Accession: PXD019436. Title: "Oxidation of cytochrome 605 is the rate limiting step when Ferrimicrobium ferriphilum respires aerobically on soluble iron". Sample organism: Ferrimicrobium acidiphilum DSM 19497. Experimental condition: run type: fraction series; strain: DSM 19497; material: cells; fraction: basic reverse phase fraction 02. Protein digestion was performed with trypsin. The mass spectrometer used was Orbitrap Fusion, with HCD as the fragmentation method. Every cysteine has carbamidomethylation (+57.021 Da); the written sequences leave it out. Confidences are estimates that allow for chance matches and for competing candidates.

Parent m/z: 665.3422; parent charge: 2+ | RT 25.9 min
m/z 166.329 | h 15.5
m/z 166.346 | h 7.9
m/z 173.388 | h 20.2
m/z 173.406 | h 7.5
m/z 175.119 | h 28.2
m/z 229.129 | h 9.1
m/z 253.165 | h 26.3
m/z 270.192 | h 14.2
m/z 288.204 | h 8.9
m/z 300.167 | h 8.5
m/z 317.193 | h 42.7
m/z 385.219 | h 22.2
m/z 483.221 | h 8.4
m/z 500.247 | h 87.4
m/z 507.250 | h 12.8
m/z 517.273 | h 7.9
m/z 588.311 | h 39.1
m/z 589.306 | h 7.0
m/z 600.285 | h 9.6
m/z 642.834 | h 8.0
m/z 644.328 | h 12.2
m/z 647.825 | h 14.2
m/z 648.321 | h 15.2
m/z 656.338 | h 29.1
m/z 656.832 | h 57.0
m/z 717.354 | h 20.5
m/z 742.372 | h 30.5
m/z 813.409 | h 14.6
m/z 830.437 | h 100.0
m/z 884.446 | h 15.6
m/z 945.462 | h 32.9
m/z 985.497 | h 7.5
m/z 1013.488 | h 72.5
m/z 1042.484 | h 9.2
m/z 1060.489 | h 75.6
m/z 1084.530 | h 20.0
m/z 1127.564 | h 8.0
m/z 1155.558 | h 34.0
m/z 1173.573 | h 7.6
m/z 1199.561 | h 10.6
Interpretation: IRDDLEAAEAAR - confident, 99%
Mods: none
Calculated monoisotopic mass: 1328.6684 Da
Backbone bonds with an ion: 10 of 11
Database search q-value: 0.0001
From protein: ATP synthase subunit b (atpF, A0A0D8FWR0)
Residues: 53-64
Measured neutral mass: 1328.670 Da
Residues the ladder does not order: I1-R2
Fragment ions: y1 175.119; y2-NH3 229.129; b2-NH3 253.165; b2 270.192; y3-NH3 300.167; y3 317.193; b3 385.219; b4-NH3 483.221; b4 500.247; b9++ 507.250; y5 517.273; y6 588.311; y11-NH3++ 600.285; prec-H2O++ 656.338; prec-NH3++ 656.832; y7 717.354; b6 742.372; b7 813.409; y8 830.437; b8 884.446; y9 945.462; a9 985.497; b9 1013.488; y10-H2O 1042.484; y10 1060.489; b10 1084.530; a11 1127.564; b11 1155.558; y11-NH3 1199.561